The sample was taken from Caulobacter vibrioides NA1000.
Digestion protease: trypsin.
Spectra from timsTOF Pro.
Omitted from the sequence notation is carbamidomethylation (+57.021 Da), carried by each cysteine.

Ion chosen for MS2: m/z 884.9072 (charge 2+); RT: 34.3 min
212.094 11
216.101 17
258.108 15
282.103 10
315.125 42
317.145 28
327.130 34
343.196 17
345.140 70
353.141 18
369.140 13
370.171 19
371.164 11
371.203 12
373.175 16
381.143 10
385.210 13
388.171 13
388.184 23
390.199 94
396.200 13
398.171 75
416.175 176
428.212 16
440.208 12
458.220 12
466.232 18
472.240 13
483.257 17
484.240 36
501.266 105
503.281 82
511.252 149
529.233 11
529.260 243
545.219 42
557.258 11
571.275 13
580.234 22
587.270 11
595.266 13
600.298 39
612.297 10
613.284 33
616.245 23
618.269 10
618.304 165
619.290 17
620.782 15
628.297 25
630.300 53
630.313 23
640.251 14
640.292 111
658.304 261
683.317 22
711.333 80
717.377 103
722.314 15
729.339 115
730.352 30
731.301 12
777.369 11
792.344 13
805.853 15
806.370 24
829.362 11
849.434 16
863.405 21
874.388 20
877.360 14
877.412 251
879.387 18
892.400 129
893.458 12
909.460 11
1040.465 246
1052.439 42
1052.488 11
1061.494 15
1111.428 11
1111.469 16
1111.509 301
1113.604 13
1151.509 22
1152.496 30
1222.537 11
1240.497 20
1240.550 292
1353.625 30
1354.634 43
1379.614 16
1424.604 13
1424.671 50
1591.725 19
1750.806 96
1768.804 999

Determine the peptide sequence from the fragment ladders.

For the precursor at m/z 884.9072 in charge state 2+, the neutral mass is 1767.800 Da.

With water plus a proton (19.018) as the starting point, the y ladder from the C-terminus reads:
y ion 390.199: +371.181 = an unassigned stretch
y ion 503.281: +113.082 = L/I
y ion 618.304: +115.023 = D
y ion 717.377: +99.073 = V
y ion 877.412: +160.035 = C(+57.02)
y ion 1040.465: +163.053 = Y
y ion 1111.509: +71.044 = A
y ion 1240.550: +129.041 = E
y ion 1353.625: +113.075 = L/I
y ion 1424.671: +71.046 = A
MH+ exceeds the last y ion by 344.14, corresponding to an unassigned stretch

The b ladder begins at 1.007 (a proton) and is read from the N-terminus:
b ion 216.101: +215.094 = a gap (could be N + T, or Q + S, in either order)
b ion 345.140: +129.039 = E
b ion 416.175: +71.035 = A
b ion 529.260: +113.085 = L/I
b ion 658.304: +129.044 = E
b ion 729.339: +71.035 = A
b ion 892.400: +163.061 = Y
b ion 1052.439: +160.039 = C(+57.02)
b ion 1151.509: +99.070 = V
b ion 1379.614: +228.105 = a gap (could be D + L/I, or E + V, or M + P, or N + N, in either order)
From the last b ion to the whole peptide (MH+, less water): 371.18 = an unassigned stretch

Result: [215.094 Da]EALEAYCVDL[371.181 Da], incomplete where a mass is shown. Read L as L or I.

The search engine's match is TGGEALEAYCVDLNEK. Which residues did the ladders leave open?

215.094 Da is TGG, whose residues add up to 215.091.
371.181 Da is NEK, whose residues add up to 371.180.
Peptide mass: 1767.799 Da (calculated).

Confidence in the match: 99%
Ions assigned: b(3) (216.101) | GEA internal (258.108) | a(4) (317.145) | b(4)-H2O (327.130) | b(4) (345.140) | y(3)-NH3 (373.175) | ALEA internal (385.210) | a(5) (388.184) | y(3) (390.199) | b(5)-H2O (398.171) | b(5) (416.175) | a(6) (501.266) | y(4) (503.281) | b(6)-H2O (511.252) | b(6) (529.260) | y(5)-H2O (600.298) | y(5) (618.304) | y(10)++ (620.782) | a(7) (630.313) | b(7)-H2O (640.292) | b(7) (658.304) | b(8)-H2O (711.333) | y(6) (717.377) | b(8) (729.339) | y(13)++ (777.369) | b(9)-H2O (874.388) | y(7) (877.412) | b(9) (892.400) | y(8) (1040.465) | b(10) (1052.439) | y(9) (1111.509) | b(11) (1151.509) | y(10)-H2O (1222.537) | y(10) (1240.550) | y(11) (1353.625) | y(11) isotope (1354.634) | b(13) (1379.614) | y(12) (1424.671) | p (1768.804)